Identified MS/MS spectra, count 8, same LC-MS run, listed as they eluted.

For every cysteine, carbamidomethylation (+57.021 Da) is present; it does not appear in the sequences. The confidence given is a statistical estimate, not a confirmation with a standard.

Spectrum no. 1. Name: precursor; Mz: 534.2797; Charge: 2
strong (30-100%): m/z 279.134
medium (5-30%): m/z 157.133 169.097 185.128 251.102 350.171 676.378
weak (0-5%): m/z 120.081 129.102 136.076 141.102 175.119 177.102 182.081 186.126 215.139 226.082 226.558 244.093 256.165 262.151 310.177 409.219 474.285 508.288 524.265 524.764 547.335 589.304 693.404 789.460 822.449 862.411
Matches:
1. DYIEFRPK (90%)
Monoisotopic mass: 1066.5447 Da; Bonds covered: 3 of 7; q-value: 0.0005; From protein: DUF4390 domain-containing protein (Ferpe_2048, H9UF02); Species: Fervidobacterium pennivorans
Fragment annotation: a2+ (251.102), y5+ (676.378), y1-H2O+ (129.102), y6+ (789.460), y4+ (547.335), immonium F (120.081), immonium Y (136.076)

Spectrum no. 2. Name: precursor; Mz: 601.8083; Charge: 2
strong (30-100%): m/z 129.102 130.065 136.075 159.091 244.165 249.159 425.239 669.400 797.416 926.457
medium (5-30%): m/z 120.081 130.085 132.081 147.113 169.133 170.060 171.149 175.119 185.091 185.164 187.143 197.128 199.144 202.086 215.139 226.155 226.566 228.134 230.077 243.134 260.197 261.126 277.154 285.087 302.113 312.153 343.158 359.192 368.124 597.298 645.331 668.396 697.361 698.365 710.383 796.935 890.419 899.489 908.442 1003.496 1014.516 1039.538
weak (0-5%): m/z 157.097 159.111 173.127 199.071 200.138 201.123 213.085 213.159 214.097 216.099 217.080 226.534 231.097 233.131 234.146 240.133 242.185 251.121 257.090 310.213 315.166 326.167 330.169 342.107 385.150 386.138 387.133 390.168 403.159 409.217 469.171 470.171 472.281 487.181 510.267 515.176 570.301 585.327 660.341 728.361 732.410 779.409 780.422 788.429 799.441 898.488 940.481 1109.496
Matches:
1. YLESLSTYAR (99%)
Monoisotopic mass: 1201.5979 Da; Bonds covered: 8 of 9; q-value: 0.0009; From protein: UvrABC system protein A (uvrA, H9U9L4); Species: Fervidobacterium pennivorans
Fragment annotation: immonium Y (136.075), y8+ (926.457), a2+ (249.159), y7+ (797.416), y5+ (597.298), b2+ (277.154), y1+ (175.119), y6+ (710.383), y8-H2O+ (908.442), y9+ (1039.538), y4+ (510.267), y7-H2O+ (779.409), y3+ (409.217)
Likely interfering peptide: WDTEPVIDPK (2+, m/z 600.30): y1+ (147.113), y2+ (244.165), b2+ (302.113), y3+ (359.192), b3+ (403.159), y6+ (668.396), y8+ (898.488)

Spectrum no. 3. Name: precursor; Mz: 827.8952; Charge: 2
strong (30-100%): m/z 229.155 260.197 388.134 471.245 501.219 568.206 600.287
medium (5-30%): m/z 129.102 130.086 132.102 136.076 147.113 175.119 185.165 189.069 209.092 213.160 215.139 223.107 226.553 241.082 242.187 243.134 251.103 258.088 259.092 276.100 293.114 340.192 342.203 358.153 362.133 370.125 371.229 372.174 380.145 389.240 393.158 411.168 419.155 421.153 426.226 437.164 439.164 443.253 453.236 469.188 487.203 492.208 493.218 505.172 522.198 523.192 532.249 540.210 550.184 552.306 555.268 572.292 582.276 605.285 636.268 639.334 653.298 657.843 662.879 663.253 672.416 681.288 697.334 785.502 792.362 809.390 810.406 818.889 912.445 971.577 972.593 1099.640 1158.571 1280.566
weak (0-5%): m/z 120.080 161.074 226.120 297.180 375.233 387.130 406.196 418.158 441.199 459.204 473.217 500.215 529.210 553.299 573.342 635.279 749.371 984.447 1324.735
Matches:
1. (-17.03)-QNDRFVYASSELSR (90%)
Monoisotopic mass: 1653.7747 Da; Bonds covered: 7 of 13; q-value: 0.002; From protein: CRISPR system single-strand-specific deoxyribonuclease Cas10/Csm1 (subtype III-A) (Ferpe_1554, H9UDM8); Species: Fervidobacterium pennivorans
Fragment annotation: immonium Y (136.076), y1+ (175.119), y11++ (657.843), y8+ (912.445), precursor-H2O++ (818.889), b11+ (1280.566), y10+ (1158.571), b12++ (697.334), y3+ (375.233), y7+ (749.371), immonium F (120.080)

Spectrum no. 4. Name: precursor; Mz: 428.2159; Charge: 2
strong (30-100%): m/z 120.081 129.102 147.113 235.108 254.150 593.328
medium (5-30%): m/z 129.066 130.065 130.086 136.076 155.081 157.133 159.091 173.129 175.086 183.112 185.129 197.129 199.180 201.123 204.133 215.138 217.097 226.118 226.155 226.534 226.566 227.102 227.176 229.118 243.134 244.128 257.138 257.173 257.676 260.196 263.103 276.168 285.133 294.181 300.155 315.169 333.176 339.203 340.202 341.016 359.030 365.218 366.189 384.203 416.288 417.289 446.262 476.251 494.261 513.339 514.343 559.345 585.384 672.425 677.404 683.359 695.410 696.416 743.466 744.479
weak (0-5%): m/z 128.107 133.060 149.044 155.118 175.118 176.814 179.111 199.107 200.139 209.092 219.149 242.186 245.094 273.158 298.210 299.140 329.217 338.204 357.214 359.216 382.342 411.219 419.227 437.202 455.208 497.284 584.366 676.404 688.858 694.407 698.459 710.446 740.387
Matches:
1. DFVEAFK (99%)
Monoisotopic mass: 854.4174 Da; Bonds covered: 5 of 6; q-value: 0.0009; From protein: Amino acid/amide ABC transporter substrate-binding protein, HAAT family (Ferpe_1497, H9UDH3); Species: Fervidobacterium pennivorans
Fragment annotation: a2+ (235.108), y1-H2O+ (129.102), immonium F (120.081), y1+ (147.113), y5+ (593.328), y3+ (365.218), y1-NH3+ (130.086), y4+ (494.261), y2+ (294.181), internal-VEA (300.155), b2+ (263.103), y4-H2O+ (476.251), y2-H2O+ (276.168), b2-H2O+ (245.094)

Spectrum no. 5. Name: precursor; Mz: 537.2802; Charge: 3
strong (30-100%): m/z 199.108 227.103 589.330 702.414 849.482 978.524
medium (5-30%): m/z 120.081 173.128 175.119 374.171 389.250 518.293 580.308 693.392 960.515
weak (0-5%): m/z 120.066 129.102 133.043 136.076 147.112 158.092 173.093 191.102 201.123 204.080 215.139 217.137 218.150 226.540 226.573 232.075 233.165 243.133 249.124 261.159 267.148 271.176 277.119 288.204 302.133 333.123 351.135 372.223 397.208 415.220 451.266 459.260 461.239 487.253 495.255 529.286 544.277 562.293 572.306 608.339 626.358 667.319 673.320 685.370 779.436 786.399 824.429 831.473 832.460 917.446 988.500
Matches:
1. TKQEIDAMIEYIR (90%)
Monoisotopic mass: 1608.8181 Da; Bonds covered: 7 of 12; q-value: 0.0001; From protein: L-lysine 2,3-aminomutase (Ferpe_0541, H9UAY6); Species: Fervidobacterium pennivorans
Fragment annotation: y1+ (175.119), y4+ (580.308), y5+ (693.392), y3+ (451.266), a4+ (459.260), b4+ (487.253), b7+ (786.399), y2-NH3+ (271.176), y2+ (288.204), y1-NH3+ (158.092), immonium Y (136.076), b8+ (917.446), y6+ (824.429), y9++ (562.293)

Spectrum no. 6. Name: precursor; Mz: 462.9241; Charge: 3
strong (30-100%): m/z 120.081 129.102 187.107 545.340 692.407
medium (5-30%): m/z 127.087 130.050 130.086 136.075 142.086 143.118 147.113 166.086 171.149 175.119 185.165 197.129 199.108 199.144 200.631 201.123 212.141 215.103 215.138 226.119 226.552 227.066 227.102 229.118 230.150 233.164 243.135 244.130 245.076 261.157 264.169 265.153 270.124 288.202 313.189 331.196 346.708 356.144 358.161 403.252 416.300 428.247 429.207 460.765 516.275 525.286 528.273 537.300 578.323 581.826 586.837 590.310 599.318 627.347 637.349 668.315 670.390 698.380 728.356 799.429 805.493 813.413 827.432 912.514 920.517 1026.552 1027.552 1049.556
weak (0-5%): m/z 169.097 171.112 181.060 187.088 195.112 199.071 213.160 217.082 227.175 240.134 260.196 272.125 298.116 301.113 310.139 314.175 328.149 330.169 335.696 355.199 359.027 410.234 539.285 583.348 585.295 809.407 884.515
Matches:
1. DVVDRLVSELNK (99%)
Monoisotopic mass: 1385.7514 Da; Bonds covered: 7 of 11; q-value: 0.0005; From protein: Methyl-accepting chemotaxis protein (Ferpe_1352, H9UD36); Species: Fervidobacterium pennivorans
Fragment annotation: y1-H2O+ (129.102), a2+ (187.107), y10++ (586.837), y1+ (147.113), b2+ (215.103), y2+ (261.157), y1-NH3+ (130.086), y4-H2O++ (243.135), y2-NH3+ (244.130), y10-NH3++ (578.323), a6+ (670.390), y5+ (590.310), b6+ (698.380), y9++ (537.300), b5+ (585.295), b3+ (314.175)

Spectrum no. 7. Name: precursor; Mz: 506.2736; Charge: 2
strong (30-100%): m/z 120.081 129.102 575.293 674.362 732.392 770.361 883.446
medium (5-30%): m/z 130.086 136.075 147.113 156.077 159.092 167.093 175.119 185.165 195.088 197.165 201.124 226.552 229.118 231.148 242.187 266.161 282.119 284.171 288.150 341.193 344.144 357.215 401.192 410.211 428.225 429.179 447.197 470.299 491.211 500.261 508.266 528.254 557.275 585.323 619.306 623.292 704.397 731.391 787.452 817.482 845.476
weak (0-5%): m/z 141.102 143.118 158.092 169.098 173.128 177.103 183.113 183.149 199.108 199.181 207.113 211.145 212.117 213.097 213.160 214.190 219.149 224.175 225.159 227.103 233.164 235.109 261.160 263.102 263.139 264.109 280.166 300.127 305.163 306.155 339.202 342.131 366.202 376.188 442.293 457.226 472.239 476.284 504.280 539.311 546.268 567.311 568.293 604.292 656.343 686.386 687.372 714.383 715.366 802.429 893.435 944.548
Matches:
1. KLFDWFR (99%)
Monoisotopic mass: 1010.5338 Da; Bonds covered: 5 of 6; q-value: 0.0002; From protein: Flavoprotein (Ferpe_0432, H9UAM9); Species: Fervidobacterium pennivorans
Fragment annotation: immonium F (120.081), y5+ (770.361), y6+ (883.446), y3+ (508.266), y1+ (175.119), immonium W (159.092), y4+ (623.292), b2+ (242.187), b6-H2O++ (410.211), internal-LFD (376.188), b4+ (504.280), a2+ (214.190), b2-H2O+ (224.175), b2-NH3+ (225.159), y2-NH3+ (305.163), a4+ (476.284), y1-NH3+ (158.092)
Likely interfering peptide: KLDIDFLVFSGHK (3+, m/z 506.95): y1+ (147.113), y2+ (284.171), y3+ (341.193), b3+ (357.215), y4+ (428.225), b4+ (470.299), y5+ (575.293), b5+ (585.323), y6+ (674.362), b6+ (732.392), b7+ (845.476), b8+ (944.548)

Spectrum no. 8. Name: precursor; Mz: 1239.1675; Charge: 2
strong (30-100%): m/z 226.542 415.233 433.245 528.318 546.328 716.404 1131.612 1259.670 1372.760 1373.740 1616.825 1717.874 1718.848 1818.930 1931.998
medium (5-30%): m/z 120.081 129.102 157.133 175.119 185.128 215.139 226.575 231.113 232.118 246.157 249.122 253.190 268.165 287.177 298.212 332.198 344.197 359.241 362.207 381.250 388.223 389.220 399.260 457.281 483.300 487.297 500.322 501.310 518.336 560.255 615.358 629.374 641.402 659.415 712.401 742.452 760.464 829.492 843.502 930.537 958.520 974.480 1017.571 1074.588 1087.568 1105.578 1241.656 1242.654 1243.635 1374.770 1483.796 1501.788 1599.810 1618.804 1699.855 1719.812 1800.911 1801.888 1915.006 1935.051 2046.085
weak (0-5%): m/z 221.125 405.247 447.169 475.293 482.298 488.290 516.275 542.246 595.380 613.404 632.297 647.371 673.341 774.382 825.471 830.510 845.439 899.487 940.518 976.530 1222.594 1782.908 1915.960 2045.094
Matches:
1. ALFTIITTDEIQGGSTITQQLAR (99%)
Monoisotopic mass: 2476.3173 Da; Bonds covered: 21 of 22; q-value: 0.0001; From protein: Membrane carboxypeptidase (Penicillin-binding protein) (Ferpe_1140, H9UCJ8); Species: Fervidobacterium pennivorans
Fragment annotation: y12+ (1259.670), y11+ (1131.612), b5-H2O+ (528.318), y17+ (1818.930), b4-H2O+ (415.233), y6+ (716.404), b4+ (433.245), y18+ (1931.998), y13+ (1372.760), y15+ (1616.825), y16+ (1717.874), b5+ (546.328), y14+ (1501.788), y10+ (1074.588), immonium F (120.081), y1+ (175.119), b2+ (185.128), b6+ (659.415), y8+ (930.537), y9+ (1017.571), y12-NH3+ (1242.654), y4+ (487.297), y2+ (246.157), b3+ (332.198), a5+ (518.336), y3+ (359.241), internal-LFT-H2O (344.197), y7+ (829.492), y5+ (615.358), b6-H2O+ (641.402), b10-H2O+ (1087.568), b10+ (1105.578), y14-H2O+ (1483.796), y19+ iso1 (2046.085), b7-H2O+ (742.452), internal-FT-H2O (231.113), internal-LFT (362.207), a2+ (157.133), internal-TI (215.139), y17-H2O+ (1800.911), b8-H2O+ (843.502), y17-NH3+ (1801.888), y18-NH3+ (1915.006), b7+ (760.464), internal-FT (249.122), y16-H2O+ (1699.855), y15-NH3+ (1599.810), b9-H2O+ (958.520), y12-H2O+ (1241.656), a4+ (405.247), b9+ (976.530), y19+ (2045.094), internal-LFTI (475.293), internal-TTDE (447.169)

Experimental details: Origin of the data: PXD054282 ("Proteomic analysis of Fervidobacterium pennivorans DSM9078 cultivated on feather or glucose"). The sample comes from Fervidobacterium pennivorans DSM 9078. Recorded for this sample: strain: DSM 9078; genome: CP003260. The protease here was trypsin. The data come from Orbitrap Exploris 480.